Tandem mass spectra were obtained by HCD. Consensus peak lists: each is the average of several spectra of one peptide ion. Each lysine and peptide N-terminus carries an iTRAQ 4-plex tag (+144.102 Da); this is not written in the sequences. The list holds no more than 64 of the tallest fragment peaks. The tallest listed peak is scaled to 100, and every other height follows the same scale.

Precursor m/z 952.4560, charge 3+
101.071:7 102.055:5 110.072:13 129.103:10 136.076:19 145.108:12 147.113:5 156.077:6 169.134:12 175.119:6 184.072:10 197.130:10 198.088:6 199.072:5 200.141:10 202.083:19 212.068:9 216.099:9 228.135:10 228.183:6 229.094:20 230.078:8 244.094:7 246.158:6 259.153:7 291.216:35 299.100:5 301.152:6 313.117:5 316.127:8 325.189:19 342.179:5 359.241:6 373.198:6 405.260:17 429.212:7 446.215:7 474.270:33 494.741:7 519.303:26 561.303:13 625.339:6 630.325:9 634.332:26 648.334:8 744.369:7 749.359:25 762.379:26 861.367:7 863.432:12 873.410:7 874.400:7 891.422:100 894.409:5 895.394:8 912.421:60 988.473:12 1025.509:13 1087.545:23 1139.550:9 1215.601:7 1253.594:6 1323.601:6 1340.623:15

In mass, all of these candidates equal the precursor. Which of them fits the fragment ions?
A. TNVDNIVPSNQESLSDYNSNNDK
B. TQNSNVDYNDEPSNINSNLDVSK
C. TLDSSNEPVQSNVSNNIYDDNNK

The peptide is TLDSSNEPVQSNVSNNIYDDNNK (C).

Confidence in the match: high
Annotated peaks:
| m/z | ion |
|---|---|
| 101.071 | imm. Q |
| 102.055 | imm. E |
| 136.076 | imm. Y |
| 145.108 | intact tag |
| 169.134 | internal PV-CO |
| 184.072 | internal SN-H2O |
| 197.130 | internal PV |
| 198.088 | internal QS-H2O |
| 200.141 | internal VQ-CO |
| 202.083 | internal SN |
| 216.099 | internal QS |
| 228.135 | internal VQ |
| 229.094 | internal NN |
| 230.078 | internal DN |
| 244.094 | internal NE |
| 246.158 | b1 |
| 291.216 | y1 |
| 301.152 | internal SNV |
| 316.127 | internal SNN |
| 325.189 | internal PVQ |
| 342.179 | internal NNI |
| 359.241 | b2 |
| 405.260 | y2 |
| 429.212 | internal VQSN |
| 474.270 | b3 |
| 519.303 | y3 |
| 561.303 | b4 |
| 625.339 | internal PVQSNV |
| 630.325 | b5-H2O |
| 634.332 | y4 |
| 648.334 | b5 |
| 744.369 | b6-H2O |
| 749.359 | y5 |
| 762.379 | b6 |
| 863.432 | a7 |
| 873.410 | b7-H2O |
| 874.400 | b7-NH3 |
| 891.422 | b7 |
| 894.409 | y6-H2O |
| 895.394 | y6-NH3 |
| 912.421 | y6 |
| 988.473 | b8 |
| 1025.509 | y7 |
| 1087.545 | b9 |
| 1139.550 | y8 |
| 1215.601 | b10 |
| 1253.594 | y9 |
| 1323.601 | y10-NH3 |
| 1340.623 | y10 |